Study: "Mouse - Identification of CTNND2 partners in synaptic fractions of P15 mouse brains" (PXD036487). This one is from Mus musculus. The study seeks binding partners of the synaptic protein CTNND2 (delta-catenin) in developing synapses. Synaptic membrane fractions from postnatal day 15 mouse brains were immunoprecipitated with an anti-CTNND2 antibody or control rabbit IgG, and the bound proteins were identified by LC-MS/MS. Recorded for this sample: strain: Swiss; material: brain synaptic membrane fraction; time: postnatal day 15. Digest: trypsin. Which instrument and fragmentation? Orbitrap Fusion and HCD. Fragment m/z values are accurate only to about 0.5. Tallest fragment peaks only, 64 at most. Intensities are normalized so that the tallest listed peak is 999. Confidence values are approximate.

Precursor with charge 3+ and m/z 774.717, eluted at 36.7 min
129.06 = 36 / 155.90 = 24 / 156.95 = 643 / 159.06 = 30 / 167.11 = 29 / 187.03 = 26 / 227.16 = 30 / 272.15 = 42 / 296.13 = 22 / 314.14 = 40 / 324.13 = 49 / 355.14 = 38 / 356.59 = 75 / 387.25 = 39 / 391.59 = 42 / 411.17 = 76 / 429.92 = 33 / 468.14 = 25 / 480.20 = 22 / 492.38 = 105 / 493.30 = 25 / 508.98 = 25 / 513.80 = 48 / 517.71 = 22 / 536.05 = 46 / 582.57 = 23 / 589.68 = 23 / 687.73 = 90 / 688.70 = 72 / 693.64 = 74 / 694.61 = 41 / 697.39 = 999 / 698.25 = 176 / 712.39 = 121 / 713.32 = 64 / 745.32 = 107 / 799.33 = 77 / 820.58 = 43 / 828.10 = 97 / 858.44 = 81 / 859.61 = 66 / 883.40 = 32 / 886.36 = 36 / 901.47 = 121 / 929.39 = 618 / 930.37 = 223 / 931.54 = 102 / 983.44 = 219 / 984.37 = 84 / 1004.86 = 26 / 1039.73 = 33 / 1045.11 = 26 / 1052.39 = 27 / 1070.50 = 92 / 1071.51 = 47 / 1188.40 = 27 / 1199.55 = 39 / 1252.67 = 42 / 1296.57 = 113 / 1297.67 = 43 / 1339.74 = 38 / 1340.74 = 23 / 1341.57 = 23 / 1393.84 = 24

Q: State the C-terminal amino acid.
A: R, that is, arginine.

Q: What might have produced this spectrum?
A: ELSRSGDLAPPESPSSPGQASPR
Match confidence: firm, 99%

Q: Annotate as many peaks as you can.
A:
- y2, 272.15
- y7, 712.39
- y8, 799.33
- y9, 886.36
- y10, 983.44
- y10^2, 492.38
- y11, 1070.50
- y12, 1199.55
- y13, 1296.57
- y14^2, 697.39
- b7, 745.32
- b8, 858.44
- b9, 929.39
- b10^2, 513.80
- b12, 1252.67
- b13, 1339.74
- y1-H2O, 156.95
- b4-H2O, 468.14
- a9, 901.47
- y7+i, 713.32
- b9+i, 930.37
- y10+i, 984.37
- y11+i, 1071.51
- y13+i, 1297.67
- b13+i, 1340.74